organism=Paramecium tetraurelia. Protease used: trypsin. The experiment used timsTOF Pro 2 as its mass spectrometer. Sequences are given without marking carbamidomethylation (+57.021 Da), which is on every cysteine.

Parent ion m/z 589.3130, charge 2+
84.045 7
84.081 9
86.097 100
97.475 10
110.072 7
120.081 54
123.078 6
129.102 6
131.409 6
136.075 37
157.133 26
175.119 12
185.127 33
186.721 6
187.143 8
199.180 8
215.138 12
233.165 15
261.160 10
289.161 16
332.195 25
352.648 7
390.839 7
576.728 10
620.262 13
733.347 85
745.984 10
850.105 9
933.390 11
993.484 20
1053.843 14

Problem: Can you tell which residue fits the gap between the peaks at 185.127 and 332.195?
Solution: The residue matching the gap of 147.068 is phenylalanine (F), residue mass 147.068.

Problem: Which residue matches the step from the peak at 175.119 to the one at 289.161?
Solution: Between the peaks lies a gap of 114.042, matching asparagine (N), for which the residue mass is 114.043.

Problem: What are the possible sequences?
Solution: AIFIIESDNR
Match confidence: 0.99
Alternative assignments: none found

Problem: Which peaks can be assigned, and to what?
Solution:
imm L/I	86.097
y(6)	733.347
imm F	120.081
b(2)	185.127
a(2)	157.133
b(3)	332.195
y(2)	289.161
int. IF-CO	233.165
y(5)	620.262
y(1)	175.119
int. IF	261.160
imm E-H2O	84.045

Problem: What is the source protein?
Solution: DNA damage-binding protein 1 (GSPATT00004043001, A0ED07), residues 785 to 794; it is shared, with other genes numbering 1.